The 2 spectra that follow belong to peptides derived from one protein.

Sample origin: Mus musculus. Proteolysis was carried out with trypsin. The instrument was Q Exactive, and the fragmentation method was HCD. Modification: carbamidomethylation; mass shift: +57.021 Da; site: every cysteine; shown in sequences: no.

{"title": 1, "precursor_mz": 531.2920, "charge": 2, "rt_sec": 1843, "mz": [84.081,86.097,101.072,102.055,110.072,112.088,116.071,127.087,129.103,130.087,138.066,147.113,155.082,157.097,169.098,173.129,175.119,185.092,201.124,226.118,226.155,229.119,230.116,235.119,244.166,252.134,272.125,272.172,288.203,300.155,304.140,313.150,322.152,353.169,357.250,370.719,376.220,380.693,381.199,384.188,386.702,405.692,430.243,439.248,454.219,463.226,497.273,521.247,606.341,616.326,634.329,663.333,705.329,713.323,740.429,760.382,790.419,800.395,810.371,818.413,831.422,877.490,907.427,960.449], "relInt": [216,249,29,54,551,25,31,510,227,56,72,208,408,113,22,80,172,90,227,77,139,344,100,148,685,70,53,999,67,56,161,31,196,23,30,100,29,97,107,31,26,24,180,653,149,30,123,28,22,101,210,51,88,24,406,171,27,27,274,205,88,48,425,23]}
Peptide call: SPHPQSALPK
Confidence: 99%
Fragment matches: 244.166: y2, 439.248: y8²⁺, 110.072: imm H, 740.429: y7, 86.097: imm L/I, 129.103: y1-H2O, 84.081: imm K-NH3, 147.113: y1, 818.413: b8, 322.152: b3, 430.243: y8-H2O²⁺, 304.140: b3-H2O, 226.155: y2-H2O, 497.273: internal-PQSAL, 157.097: a2, 370.719: y7²⁺, 185.092: b2, 705.329: b7, 130.087: y1-NH3, 877.490: y8, 384.188: internal-PQSA, 313.150: internal-PQS, 357.250: y3, 101.072: imm Q, 790.419: a8, 353.169: b7²⁺

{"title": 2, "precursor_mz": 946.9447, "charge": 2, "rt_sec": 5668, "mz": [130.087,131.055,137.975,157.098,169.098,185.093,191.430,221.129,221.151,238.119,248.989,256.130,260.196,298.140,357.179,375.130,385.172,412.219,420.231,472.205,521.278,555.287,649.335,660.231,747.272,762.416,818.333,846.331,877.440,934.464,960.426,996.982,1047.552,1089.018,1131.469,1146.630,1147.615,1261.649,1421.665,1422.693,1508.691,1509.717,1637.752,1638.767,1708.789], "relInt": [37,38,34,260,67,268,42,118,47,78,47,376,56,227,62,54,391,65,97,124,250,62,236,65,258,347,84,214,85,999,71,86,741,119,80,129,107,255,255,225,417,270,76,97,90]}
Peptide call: SPAESCDVLGDIQTCIK
Confidence: 99%
Fragment matches: 934.464: y8, 1047.552: y9, 1508.691: y13, 385.172: b4, 256.130: b3, 762.416: y6, 185.093: b2, 157.098: a2, 747.272: b7, 1261.649: y11, 1421.665: y12, 521.278: y4, 649.335: y5, 298.140: internal-PAE, 846.331: b8, 1146.630: y10, 472.205: b5, 420.231: y3, 1638.767: y14+i, 1708.789: y15, 877.440: y7, 818.333: a8, 1131.469: b11, 238.119: b3-H2O, 1637.752: y14, 169.098: internal-PA, 660.231: internal-PAESCD, 357.179: a4, 260.196: y2, 130.087: y1-NH3

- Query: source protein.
  Myb-binding protein 1A (Mybbp1a, Q7TPV4).

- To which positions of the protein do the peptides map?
  SPAESCDVLGDIQTCIK (607-623), SPHPQSALPK (1303-1312).

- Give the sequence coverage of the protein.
  27 of 1344 residues covered (2%).